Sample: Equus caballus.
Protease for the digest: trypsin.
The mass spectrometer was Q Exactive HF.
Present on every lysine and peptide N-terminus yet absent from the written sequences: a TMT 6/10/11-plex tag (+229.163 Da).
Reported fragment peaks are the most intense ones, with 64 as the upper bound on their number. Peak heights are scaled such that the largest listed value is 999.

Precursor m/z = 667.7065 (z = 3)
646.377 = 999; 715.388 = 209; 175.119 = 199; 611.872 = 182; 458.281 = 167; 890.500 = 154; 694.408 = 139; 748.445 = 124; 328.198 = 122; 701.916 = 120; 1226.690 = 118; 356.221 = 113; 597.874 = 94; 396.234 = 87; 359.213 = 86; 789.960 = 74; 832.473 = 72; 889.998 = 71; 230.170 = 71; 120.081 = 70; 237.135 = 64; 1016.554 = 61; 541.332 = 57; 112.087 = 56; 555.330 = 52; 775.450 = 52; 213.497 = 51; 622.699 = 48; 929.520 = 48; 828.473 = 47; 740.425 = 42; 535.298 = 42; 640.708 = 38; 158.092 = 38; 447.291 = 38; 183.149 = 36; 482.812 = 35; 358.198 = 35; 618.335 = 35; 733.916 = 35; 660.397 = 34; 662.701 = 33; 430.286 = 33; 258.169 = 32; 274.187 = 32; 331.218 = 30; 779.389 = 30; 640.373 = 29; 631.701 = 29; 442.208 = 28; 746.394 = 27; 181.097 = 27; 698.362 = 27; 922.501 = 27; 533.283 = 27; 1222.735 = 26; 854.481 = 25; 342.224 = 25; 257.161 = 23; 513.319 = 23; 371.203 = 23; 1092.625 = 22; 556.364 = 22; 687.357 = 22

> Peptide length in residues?
Its length is 15 residues.

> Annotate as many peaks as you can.
y1	175.12
y2	274.19
y4	535.30
y6	779.39
b1	359.21
b2	458.28
b3	555.33
b4(2+)	356.22
b9	1222.74
b9(2+)	611.87
b10(2+)	660.40
b11(2+)	733.92
y1-NH3	158.09
y2-NH3	257.16
y3-NH3	371.20
y5-CH4SO	618.34
y7-CH4SO	828.47
y8-CH4SO	929.52
y9-CH4SO	1016.55
y11-CH4SO	1226.69
y12-NH3(2+)	715.39
b4-NH3	694.41
b5-NH3(2+)	396.23
b8-NH3	1092.63
a1	331.22
a2	430.29
p-CH4SO(3+)	646.38
imm(R-NH3)	112.09
imm(F)	120.08
intact tag	230.17

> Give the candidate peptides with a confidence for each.
EVPRPLSTLPM[+15.9949]FNVR
Chance of being right: 99%
Lower-ranked matches: none in contention

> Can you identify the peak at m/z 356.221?
m/z 356.221 is identified as b4(2+), representing the first 4 residues (EVPR), charge 2+.